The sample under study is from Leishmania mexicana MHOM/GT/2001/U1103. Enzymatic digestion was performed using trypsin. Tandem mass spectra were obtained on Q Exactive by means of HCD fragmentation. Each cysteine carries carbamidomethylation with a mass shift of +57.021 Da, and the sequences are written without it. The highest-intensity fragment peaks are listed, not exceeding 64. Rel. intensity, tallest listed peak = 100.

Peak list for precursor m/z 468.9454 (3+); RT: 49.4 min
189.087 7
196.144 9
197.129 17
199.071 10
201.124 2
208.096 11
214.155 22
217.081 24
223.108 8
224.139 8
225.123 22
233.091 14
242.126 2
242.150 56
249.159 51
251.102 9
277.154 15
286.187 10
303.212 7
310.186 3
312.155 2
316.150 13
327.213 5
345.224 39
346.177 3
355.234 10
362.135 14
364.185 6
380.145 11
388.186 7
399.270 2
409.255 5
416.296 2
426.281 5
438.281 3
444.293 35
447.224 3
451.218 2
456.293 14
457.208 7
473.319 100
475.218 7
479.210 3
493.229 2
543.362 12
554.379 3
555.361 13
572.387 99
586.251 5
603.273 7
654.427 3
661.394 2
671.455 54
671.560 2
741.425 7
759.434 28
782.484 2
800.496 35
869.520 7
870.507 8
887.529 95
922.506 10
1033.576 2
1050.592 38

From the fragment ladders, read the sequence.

Taking the precursor at m/z 468.9454 with its charge of 3+, we get a neutral mass of 1403.814 Da.

y series (read from the C-terminus; start 19.018, water plus a proton):
y2 303.212: +284.194 = a gap that fits K + R (order open)
y3 416.296: +113.084 = L/I
y4 473.319: +57.023 = G
y5 572.387: +99.068 = V
y6 671.455: +99.068 = V
y7 800.496: +129.041 = E
y8 887.529: +87.033 = S
y9 1050.592: +163.063 = Y
From the last y ion to the whole peptide (MH+): 354.23 = a stretch that the mass alone does not identify

The b ions, taken from the N-terminus, build up from a proton (1.007):
b2 242.150: +241.143 = a gap that fits L/I + Q (order open)
b3 355.234: +113.084 = L/I

Sequence with mass gaps: [gap 241.143]LYSEVVGL[gap 284.194]. Any L could be I.

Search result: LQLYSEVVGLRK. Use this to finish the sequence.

LQ weighs 241.143, for the gap of 241.143.
RK weighs 284.196, for the gap of 284.194.
Its calculated mass is 1403.814 Da, and the precursor gives 1403.814.

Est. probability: 0.99
Peak assignments:
| m/z | ion |
|---|---|
| 189.087 | internal-SE-CO |
| 199.071 | internal-SE-H2O |
| 214.155 | a2 |
| 217.081 | internal-SE |
| 223.108 | internal-YS-CO |
| 224.139 | b2-H2O |
| 225.123 | b2-NH3 |
| 233.091 | internal-YS-H2O |
| 242.150 | b2 |
| 249.159 | internal-LY-CO |
| 251.102 | internal-YS |
| 277.154 | internal-LY |
| 286.187 | y2-NH3 |
| 303.212 | y2 |
| 316.150 | internal-SEV |
| 327.213 | internal-GLR |
| 346.177 | internal-LYS-H2O |
| 355.234 | b3 |
| 362.135 | internal-YSE-H2O |
| 364.185 | internal-LYS |
| 380.145 | internal-YSE |
| 399.270 | y3-NH3 |
| 416.296 | y3 |
| 426.281 | internal-VGLR |
| 456.293 | y4-NH3 |
| 473.319 | y4 |
| 479.210 | internal-YSEV |
| 493.229 | internal-LYSE |
| 555.361 | y5-NH3 |
| 572.387 | y5 |
| 654.427 | y6-NH3 |
| 671.455 | y6 |
| 782.484 | y7-H2O |
| 800.496 | y7 |
| 869.520 | y8-H2O |
| 870.507 | y8-NH3 |
| 887.529 | y8 |
| 1050.592 | y9 |